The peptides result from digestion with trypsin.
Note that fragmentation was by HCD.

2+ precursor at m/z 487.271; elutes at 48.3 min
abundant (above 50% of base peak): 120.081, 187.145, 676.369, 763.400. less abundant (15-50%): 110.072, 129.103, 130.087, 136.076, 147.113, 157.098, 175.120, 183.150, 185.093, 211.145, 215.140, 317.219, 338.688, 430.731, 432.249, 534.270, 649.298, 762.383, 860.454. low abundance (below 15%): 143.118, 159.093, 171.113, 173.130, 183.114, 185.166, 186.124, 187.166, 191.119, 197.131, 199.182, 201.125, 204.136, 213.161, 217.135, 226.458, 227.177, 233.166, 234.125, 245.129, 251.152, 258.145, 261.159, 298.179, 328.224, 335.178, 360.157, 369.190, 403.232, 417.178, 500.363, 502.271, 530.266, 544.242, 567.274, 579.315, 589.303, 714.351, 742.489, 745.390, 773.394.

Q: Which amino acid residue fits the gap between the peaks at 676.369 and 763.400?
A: Gap 87.031: serine (S), residue mass 87.032.

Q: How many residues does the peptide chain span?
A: Peptide length = 9 residues.

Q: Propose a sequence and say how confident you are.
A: LPSPFDGLK
Probability correct: 99%
Competing matches: none

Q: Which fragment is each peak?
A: 120.081 is imm F; 129.103 is y1-H2O; 130.087 is y1-NH3; 143.118 is internal-GL-CO; 147.113 is y1; 157.098 is internal-PS-CO; 171.113 is internal-GL; 183.150 is a2; 185.093 is internal-PS; 211.145 is b2; 217.135 is internal-PF-CO; 245.129 is internal-PF; 298.179 is b3; 317.219 is y3; 338.688 is y6 2+; 360.157 is internal-PFD; 417.178 is internal-PFDG; 430.731 is y8 2+; 432.249 is y4; 530.266 is internal-PFDGL; 544.242 is internal-PSPFD; 579.315 is y5; 676.369 is y6; 714.351 is b7; 745.390 is y7-H2O; 763.400 is y7; 860.454 is y8

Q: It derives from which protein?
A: Peroxidase (A0A3B5YTC1), residues 173 to 181; number of other genes with the same peptide: 1.

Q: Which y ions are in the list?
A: y1, y3, y4, y5, y6, y7 and y8.

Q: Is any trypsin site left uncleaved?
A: It has none.

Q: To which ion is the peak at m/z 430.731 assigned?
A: m/z 430.731 is assigned as y8 2+, that is, the last 8 residues (PSPFDGLK), charge 2+.